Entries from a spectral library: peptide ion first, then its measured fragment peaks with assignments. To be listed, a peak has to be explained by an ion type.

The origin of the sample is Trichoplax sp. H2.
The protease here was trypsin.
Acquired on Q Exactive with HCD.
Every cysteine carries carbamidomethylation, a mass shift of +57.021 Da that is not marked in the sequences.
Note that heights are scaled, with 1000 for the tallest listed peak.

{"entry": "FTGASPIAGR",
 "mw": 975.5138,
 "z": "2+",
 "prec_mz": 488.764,
 "mz_values": [70.066,74.060,86.097,120.081,159.076,175.119,221.128,230.112,231.112,249.123,257.161,288.133,303.176,306.146,513.314,600.343,671.380,728.404,829.439],
 "intensity_values": [262,44,385,1000,103,111,701,61,113,305,65,192,46,35,423,241,77,487,36],
 "label": ["imm(P)","imm(T)","imm(L/I)","imm(F)","internal TG","y1","a2","internal TGA","b2-H2O","b2","y5++","b3-H2O","y3","b3","y5","y6","y7","y8","y9"]}
Chance of being right: 99%

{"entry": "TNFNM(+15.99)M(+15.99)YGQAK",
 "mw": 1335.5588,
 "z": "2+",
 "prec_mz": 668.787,
 "mz_values": [101.071,120.081,129.102,130.086,147.113,172.108,199.071,200.104,216.098,218.149,403.229,561.242,566.290,974.406],
 "intensity_values": [127,458,529,124,257,298,77,108,1000,240,355,86,119,107],
 "label": ["imm(Q)","imm(F)","y1-H2O","y1-NH3","y1","internal QA-CO","b2-NH3","internal QA","b2","y2","y4","y9++","y5","y8"]}
Chance of being right: 99%

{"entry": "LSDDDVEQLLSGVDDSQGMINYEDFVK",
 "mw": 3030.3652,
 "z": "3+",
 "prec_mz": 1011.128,
 "mz_values": [216.097,246.180,393.248,508.276,546.203,637.319,800.385,884.365,902.367,914.420,997.447,1015.450,1027.501,1128.528,1158.543,1215.564,1660.709],
 "intensity_values": [140,198,177,296,173,220,323,147,210,1000,190,377,678,202,266,927,239],
 "label": ["internal SQ","y2","y3","y4","b5","y5","y6","b8-H2O","b8","y7","b9-H2O","b9","y8","b10","y9","b11","y14"]}
Chance of being right: 99%